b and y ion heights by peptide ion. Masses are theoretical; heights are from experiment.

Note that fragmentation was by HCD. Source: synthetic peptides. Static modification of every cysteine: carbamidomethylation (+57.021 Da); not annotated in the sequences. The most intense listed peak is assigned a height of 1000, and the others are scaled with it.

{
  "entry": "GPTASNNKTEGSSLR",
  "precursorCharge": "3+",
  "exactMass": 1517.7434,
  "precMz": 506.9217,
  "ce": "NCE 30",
  "mz": [871.427,749.379,682.842,648.331,632.318,596.799,519.289,496.262,436.217,327.166,256.129,175.119,155.081],
  "h": [74,279,1000,175,622,574,273,70,309,67,195,87,375],
  "annotation": ["b9","y7","y13^2","y6","y12^2","y11^2","y5","y9^2","b9^2","b4","b3","y1","b2"]
}

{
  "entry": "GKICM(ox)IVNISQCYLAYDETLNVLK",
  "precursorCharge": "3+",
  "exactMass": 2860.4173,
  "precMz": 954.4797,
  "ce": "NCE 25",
  "mz": [1601.788,1441.757,1301.621,1278.694,1165.610,1138.523,1094.573,1045.553,965.965,932.469,931.509,884.433,865.427,848.915,818.426,816.483,792.373,719.358,710.841,687.440,639.851,586.392,523.280,473.308,260.197,147.113],
  "h": [85,248,69,460,1000,55,1000,287,169,302,456,250,77,141,260,156,241,46,226,89,65,71,74,168,200,80],
  "annotation": ["y13","y12","b22^2","y11","y10","b19^2","y9","b9","b16^2","b8","y8","b15^2","y14^2","b14^2","b7","y7","b13^2","b6","b12^2","y6","y11^2","y5","b9^2","y4","y2","y1"]
}

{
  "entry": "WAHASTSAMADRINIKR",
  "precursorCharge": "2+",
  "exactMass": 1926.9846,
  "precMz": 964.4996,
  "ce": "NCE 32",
  "mz": [1753.880,1285.574,1129.473,877.444,871.460,835.941,813.396,812.369,799.526,767.412,731.893,643.425,553.252,530.341,466.220,416.298,395.183,303.214,175.119],
  "h": [167,36,242,63,73,279,65,65,441,53,38,129,40,85,184,52,424,67,1000],
  "annotation": ["b16","b12","b11","b16^2","y16^2","y15^2","b15^2","b8","y6","y14^2","y13^2","y5","b5","y4","b4","y3","b3","y2","y1"]
}

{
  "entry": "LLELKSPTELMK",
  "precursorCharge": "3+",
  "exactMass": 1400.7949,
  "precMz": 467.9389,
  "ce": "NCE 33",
  "mz": [1046.591,1011.572,933.507,805.412,718.380,644.863,621.328,588.321,523.799,520.280,469.302,467.257,403.210,391.245,391.237,359.694,356.218,278.153,227.175,147.113],
  "h": [112,46,335,1000,781,331,103,174,160,122,23,255,20,188,188,85,117,313,550,430],
  "annotation": ["y9","b9","y8","y7","y6","y11^2","y5","y10^2","y9^2","y4","b4","y8^2","y7^2","b7^2","y3","y6^2","b3","y2","b2","y1"]
}

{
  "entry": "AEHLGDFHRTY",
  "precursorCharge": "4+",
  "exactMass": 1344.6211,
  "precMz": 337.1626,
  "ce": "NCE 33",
  "mz": [895.406,838.384,723.357,576.289,504.749,448.206,439.230,419.696,382.521,362.182,288.648,283.129,182.081],
  "h": [134,53,229,1000,57,249,583,112,45,388,692,70,201],
  "annotation": ["y7","y6","y5","y4","y8^2","y7^2","y3","y6^2","y9^3","y5^2","y4^2","y2","y1"]
}

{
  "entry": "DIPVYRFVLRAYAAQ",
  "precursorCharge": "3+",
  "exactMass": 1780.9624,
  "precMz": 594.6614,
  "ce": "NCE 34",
  "mz": [1038.573,891.505,818.454,792.436,782.935,777.433,747.417,728.907,679.372,665.885,630.367,597.841,452.214,446.256,326.171,289.151,229.118,218.114,147.076],
  "h": [11,8,60,12,58,1000,31,64,66,3,9,7,3,29,5,8,56,54,211],
  "annotation": ["y9","y8","b14^2","y7","b13^2","y13^2","b12^2","y12^2","y11^2","b11^2","b10^2","y10^2","y4","y8^2","b3","y3","b2","y2","y1"]
}

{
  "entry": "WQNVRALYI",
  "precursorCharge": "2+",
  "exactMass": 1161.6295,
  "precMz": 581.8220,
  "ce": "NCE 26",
  "mz": [1031.542,976.557,868.479,848.499,424.753,315.145,295.165,132.102],
  "h": [454,436,772,1000,247,273,553,482],
  "annotation": ["b8","y8","b7","y7","y7^2","b2","y2","y1"]
}

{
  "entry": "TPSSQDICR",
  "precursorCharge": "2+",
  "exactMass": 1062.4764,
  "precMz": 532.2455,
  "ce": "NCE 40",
  "mz": [962.436,865.383,778.351,691.319,563.261,481.722,448.234,433.195,335.150,286.140,199.108,175.119],
  "h": [107,1000,469,164,261,253,344,35,165,59,266,277],
  "annotation": ["y8","y7","y6","y5","y4","y8^2","y3","y7^2","y2","b3","b2","y1"]
}

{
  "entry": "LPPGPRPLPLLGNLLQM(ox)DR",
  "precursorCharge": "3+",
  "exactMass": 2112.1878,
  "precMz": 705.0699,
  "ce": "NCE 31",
  "mz": [1322.794,1208.751,1188.641,1151.730,1075.556,1038.646,1000.559,962.472,952.033,925.562,912.532,905.451,903.506,874.996,828.509,791.408,718.443,715.425,678.324,661.901,643.350,618.372,604.879,576.369,565.240,538.282,519.827,481.740,463.285,453.229,437.181,414.758,396.208,365.218,358.216,339.666,308.197,290.146,211.144,175.119],
  "h": [26,43,8,32,73,160,44,268,1000,69,33,87,55,11,157,94,98,55,386,197,10,46,62,50,254,23,210,7,194,8,68,51,22,7,60,24,7,32,363,143],
  "annotation": ["b13","b12","y10","b11","y9","b10","y18^2","y8","y17^2","b9","b17^2","y7","y16^2","y15^2","b8","y6","b14^2","b7","y5","b13^2","y11^2","b6","b12^2","b11^2","y4","y9^2","b10^2","y8^2","b9^2","y7^2","y3","b8^2","y6^2","b4","b7^2","y5^2","b3","y2","b2","y1"]
}

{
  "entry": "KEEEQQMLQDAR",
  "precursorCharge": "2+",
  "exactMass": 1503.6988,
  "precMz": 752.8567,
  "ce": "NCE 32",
  "mz": [1376.611,1259.557,1247.568,1144.530,1118.526,1016.472,989.483,903.388,861.425,772.347,733.366,644.289,602.326,516.230,489.242,387.187,361.183,258.145,246.156,175.119],
  "h": [279,181,344,20,201,65,238,57,241,44,243,47,252,58,170,77,135,78,1000,140],
  "annotation": ["y11","b10","y10","b9","y9","b8","y8","b7","y7","b6","y6","b5","y5","b4","y4","b3","y3","b2","y2","y1"]
}